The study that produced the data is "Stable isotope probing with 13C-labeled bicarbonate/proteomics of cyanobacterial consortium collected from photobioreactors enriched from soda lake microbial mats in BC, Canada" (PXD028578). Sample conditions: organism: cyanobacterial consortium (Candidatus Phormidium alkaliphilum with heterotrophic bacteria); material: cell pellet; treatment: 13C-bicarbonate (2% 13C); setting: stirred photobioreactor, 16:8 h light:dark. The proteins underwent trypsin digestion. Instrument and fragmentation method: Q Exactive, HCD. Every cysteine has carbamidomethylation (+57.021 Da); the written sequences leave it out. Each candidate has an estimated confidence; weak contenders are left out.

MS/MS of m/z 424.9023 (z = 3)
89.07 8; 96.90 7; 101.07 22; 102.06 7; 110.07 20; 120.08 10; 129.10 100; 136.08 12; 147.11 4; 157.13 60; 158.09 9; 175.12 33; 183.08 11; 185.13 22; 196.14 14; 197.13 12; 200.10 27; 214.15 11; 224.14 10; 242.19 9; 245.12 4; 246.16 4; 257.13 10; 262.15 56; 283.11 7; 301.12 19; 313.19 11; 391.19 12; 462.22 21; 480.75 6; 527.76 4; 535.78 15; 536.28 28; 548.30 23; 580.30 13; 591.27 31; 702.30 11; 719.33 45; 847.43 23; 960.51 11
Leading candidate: LAQLKQEAESR, probability 99%
Modifications: none | Mass error: +1.3 ppm | Share of listed intensity explained: 60% | Cleavages seen: 9 of 10 | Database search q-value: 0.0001 | Measured neutral mass: 1271.685 Da | Stretches of unproven order: E7-A8
Annotation: 157.13 -> a2, 262.15 -> y2, 719.33 -> y6, 175.12 -> y1, 591.27 -> y5, 536.28 -> y9-17^2, 200.10 -> int. AQ, 847.43 -> y7, 101.07 -> imm(Q), 185.13 -> b2, 535.78 -> y9-18^2, 580.30 -> y10^2, 391.19 -> y3, 702.30 -> y6-17, 960.51 -> y8, 313.19 -> b3, 242.19 -> int. LK, 158.09 -> y1-17, 102.06 -> imm(E), 480.75 -> y8^2, 245.12 -> y2-17